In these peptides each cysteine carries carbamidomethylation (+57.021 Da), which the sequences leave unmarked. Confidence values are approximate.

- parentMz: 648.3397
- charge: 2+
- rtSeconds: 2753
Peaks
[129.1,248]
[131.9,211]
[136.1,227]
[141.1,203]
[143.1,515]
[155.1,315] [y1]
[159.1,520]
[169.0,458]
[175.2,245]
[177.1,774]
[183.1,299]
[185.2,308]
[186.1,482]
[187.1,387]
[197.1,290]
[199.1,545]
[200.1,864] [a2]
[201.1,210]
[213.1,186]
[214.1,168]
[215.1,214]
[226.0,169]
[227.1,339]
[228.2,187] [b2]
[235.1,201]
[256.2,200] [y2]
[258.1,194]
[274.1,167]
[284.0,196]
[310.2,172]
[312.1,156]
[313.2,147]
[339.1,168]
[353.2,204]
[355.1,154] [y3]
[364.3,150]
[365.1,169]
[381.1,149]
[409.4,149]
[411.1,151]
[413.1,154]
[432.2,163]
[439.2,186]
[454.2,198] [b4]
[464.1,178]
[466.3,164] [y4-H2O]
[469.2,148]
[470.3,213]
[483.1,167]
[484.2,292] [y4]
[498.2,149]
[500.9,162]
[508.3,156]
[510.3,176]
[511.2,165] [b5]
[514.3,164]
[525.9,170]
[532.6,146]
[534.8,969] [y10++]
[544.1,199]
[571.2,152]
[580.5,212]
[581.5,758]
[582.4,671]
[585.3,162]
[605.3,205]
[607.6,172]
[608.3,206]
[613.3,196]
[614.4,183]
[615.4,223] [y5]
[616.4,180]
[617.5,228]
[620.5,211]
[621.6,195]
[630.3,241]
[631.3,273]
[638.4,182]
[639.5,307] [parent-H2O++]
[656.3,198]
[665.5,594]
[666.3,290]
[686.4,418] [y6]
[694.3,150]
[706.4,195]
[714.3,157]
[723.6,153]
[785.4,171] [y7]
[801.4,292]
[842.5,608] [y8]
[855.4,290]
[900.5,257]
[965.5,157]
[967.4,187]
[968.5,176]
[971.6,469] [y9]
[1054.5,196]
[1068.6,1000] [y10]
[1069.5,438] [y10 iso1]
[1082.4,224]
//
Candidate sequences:
1) NLPEGVAMEVTK[Label:13C(6)15N(2)] (almost certain)
Mods: a heavy SILAC label on K12
Molecular formula: C49[13C]6H94N12[15N]2O19S
Error: -2.6 ppm
Explained intensity: 26%
Bond coverage: 10 of 11
Protein match: Small ribosomal subunit protein uS10m (MRPS10, P82664)
Position in protein: 163-174
Protein's organism: Homo sapiens
Order not fixed by the main ion series: N1-L2

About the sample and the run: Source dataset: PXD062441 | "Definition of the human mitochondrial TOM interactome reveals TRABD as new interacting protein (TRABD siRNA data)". The sample originates from Homo sapiens. Sample details: strain: HEK293 Flp-In T-REx; material: whole cell lysate; medium: SILAC DMEM high glucose with 10% dialyzed FBS; time: 72 h after siRNA transfection; silac mix: TRABD siRNA versus non-targeting siRNA. Digested with trypsin. How were the spectra acquired? On Orbitrap Ascend, using HCD. Fragment masses are of low resolution, good to about 0.5 m/z.